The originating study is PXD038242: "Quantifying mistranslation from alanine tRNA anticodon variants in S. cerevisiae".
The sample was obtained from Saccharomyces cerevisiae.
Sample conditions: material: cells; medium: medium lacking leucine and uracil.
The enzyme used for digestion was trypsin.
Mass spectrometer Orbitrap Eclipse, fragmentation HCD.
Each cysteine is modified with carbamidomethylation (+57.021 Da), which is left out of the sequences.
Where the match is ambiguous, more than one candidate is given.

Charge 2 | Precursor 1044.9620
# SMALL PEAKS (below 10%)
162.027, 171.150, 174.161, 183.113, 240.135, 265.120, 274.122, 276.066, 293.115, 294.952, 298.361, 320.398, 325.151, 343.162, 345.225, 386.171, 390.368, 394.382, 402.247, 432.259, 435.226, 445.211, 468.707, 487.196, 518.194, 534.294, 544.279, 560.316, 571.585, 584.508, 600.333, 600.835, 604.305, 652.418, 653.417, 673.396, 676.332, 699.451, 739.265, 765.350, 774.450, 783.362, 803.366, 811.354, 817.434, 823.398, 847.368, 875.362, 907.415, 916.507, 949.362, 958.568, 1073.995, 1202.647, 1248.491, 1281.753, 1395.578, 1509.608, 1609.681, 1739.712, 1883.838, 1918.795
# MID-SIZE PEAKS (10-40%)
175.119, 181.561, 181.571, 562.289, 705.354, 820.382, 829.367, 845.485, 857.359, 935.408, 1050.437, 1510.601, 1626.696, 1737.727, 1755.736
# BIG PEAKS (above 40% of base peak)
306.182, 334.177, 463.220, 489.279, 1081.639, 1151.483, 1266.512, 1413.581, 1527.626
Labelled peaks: 306.182 is a2, 463.220 is b3, 1527.626 is y13, 334.177 is b2, 1266.512 is y11, 489.279 is y4, 1151.483 is y10, 1413.581 is y12, 1626.696 is y14, 705.354 is y6, 1755.736 is y15, 935.408 is y8, 1050.437 is y9, 820.382 is y7, 1510.601 is y13-NH3, 562.289 is b4, 175.119 is y1, 1737.727 is y15-H2O, 293.115 is int. YE, 1918.795 is y16, 534.294 is a4, 1509.608 is y13-H2O, 604.305 is y5, 1248.491 is y11-H2O, 345.225 is y2, 823.398 is b6, 1395.578 is y12-H2O, 435.226 is a3, 343.162 is int. EVN, 402.247 is y3, 445.211 is b3-H2O, 265.120 is int. YE-CO, 676.332 is b5, 544.279 is b4-H2O, 325.151 is int. EVN-H2O
What it could be:
* K(+42.01)YEVNFDTDDDTDSGK(+42.01)R - 90%
Molecular formula: C87H129N23O37
Monoisotopic mass: 2087.8920 Da
Mass error: +8.4 ppm
Share of listed intensity explained: 72%
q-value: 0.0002
Source protein: Protein BCP1 (BCP1, Q06338)
Protein positions: 198-214
Neutral mass: 2087.909 Da
Stretches of unproven order: none